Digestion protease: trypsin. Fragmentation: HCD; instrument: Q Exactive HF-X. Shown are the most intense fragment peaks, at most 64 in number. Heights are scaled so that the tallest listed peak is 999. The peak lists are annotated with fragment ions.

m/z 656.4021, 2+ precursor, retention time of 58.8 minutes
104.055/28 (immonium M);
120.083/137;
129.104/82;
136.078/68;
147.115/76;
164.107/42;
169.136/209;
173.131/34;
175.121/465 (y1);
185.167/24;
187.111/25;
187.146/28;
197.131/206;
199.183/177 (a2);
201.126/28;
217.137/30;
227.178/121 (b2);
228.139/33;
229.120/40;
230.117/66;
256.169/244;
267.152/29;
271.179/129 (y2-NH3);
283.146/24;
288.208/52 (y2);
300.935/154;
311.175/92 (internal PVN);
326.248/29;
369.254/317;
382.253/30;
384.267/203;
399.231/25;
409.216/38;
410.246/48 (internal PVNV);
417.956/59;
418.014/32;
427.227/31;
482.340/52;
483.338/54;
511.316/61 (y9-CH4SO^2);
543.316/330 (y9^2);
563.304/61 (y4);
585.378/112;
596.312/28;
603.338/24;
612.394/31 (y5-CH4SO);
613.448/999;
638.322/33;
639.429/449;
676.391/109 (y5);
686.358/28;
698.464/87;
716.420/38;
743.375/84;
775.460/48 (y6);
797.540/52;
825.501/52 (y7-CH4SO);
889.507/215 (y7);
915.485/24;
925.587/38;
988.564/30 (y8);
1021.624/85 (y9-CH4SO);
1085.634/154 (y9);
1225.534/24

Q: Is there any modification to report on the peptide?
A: Yes, modified as follows: oxidation on M8.

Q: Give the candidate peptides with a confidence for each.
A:
1. ILPVNVLM(+15.99)QLR	99%

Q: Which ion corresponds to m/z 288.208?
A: Ion: y2. m/z: 288.208. Corresponds to the last 2 residues (LR), charge 1+.

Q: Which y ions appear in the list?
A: y1, y2, y4, y5, y6, y7, y8 and y9.

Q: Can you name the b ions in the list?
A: b2.